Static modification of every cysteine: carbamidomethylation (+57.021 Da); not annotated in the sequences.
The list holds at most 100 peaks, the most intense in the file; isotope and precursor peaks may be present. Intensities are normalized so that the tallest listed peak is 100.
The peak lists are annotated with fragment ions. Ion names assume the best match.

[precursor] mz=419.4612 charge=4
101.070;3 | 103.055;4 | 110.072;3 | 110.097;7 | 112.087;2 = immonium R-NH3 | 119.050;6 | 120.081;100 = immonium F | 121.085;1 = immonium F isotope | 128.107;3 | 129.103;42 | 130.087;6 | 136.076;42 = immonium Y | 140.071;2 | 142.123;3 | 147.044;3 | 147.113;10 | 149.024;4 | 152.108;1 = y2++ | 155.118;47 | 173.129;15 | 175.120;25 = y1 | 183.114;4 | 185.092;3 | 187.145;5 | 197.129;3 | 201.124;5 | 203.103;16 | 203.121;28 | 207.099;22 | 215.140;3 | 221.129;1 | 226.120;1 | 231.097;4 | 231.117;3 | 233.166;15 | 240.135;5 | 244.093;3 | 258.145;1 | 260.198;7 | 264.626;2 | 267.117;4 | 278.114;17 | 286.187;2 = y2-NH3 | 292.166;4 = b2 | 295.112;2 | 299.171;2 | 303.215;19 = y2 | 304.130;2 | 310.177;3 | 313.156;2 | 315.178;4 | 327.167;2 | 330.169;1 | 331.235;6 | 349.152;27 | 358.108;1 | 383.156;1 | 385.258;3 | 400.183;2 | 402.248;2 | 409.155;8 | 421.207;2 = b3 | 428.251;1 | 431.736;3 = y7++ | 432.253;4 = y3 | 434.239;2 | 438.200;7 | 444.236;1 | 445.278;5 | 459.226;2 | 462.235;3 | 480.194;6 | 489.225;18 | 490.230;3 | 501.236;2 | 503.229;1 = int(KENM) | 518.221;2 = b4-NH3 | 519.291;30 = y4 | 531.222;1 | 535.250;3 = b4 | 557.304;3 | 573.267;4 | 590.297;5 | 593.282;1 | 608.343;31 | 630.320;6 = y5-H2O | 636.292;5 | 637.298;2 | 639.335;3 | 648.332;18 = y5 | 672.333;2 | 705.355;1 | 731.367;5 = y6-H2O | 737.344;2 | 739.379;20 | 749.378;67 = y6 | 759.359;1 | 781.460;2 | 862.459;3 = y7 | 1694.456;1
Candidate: YKENMFITESEKR 99%
Formula: C73H115N19O24S; Calculated mass: 1673.8083 Da; Precursor error: +4.4 ppm; Share of listed intensity explained: 40%; Cleavages seen: 10 of 12; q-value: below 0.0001; Measured neutral mass: 1673.816 Da
Further peaks fit a co-eluting peptide: VMYNALK [z=2] - y1 at 147.11, b2 at 231.12, y2 at 260.20, y3 at 331.24, y4 at 445.28, y5 at 608.34, y6 at 739.38

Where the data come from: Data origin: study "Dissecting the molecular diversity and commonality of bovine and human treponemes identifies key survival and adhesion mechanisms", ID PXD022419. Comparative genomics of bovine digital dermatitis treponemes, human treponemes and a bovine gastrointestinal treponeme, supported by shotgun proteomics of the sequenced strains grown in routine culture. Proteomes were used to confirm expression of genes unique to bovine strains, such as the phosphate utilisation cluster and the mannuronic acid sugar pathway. Proteins were proteolysed with trypsin. Spectrometer: Q Exactive.